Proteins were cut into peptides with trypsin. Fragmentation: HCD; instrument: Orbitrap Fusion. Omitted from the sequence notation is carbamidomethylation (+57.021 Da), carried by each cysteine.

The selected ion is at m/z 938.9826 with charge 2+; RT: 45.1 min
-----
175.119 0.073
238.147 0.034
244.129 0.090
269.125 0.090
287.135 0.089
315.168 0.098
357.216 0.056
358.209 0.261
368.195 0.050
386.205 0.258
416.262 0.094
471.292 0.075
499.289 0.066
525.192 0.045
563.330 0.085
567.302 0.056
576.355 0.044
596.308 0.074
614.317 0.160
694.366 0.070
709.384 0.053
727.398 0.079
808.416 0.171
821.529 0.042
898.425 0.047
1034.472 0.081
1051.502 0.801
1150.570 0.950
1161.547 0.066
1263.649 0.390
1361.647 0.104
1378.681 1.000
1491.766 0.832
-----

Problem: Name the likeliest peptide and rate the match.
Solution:
1. AASGVIDIVNENMFGALR 0.99

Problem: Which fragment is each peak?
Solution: 175.12 -> y1; 244.13 -> internal-SGV; 269.13 -> b4-H2O; 287.14 -> b4; 315.17 -> internal-ASGV; 357.22 -> internal-SGVI; 358.21 -> a5; 368.20 -> b5-H2O; 386.21 -> b5; 416.26 -> y4; 471.29 -> a6; 499.29 -> b6; 563.33 -> y5; 596.31 -> b7-H2O; 614.32 -> b7; 694.37 -> y6; 709.38 -> b8-H2O; 727.40 -> b8; 808.42 -> y7; 1034.47 -> y9-NH3; 1051.50 -> y9; 1150.57 -> y10; 1263.65 -> y11; 1361.65 -> y12-NH3; 1378.68 -> y12; 1491.77 -> y13

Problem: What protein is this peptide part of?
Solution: Acetophenone carboxylase gamma subunit (apc3, A0A0D8FV97), residues 414 to 431.

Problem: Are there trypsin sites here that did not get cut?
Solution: It has none.

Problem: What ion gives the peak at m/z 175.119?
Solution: The annotation at m/z 175.119 is y1, which stands for the last residue (R), charge 1+.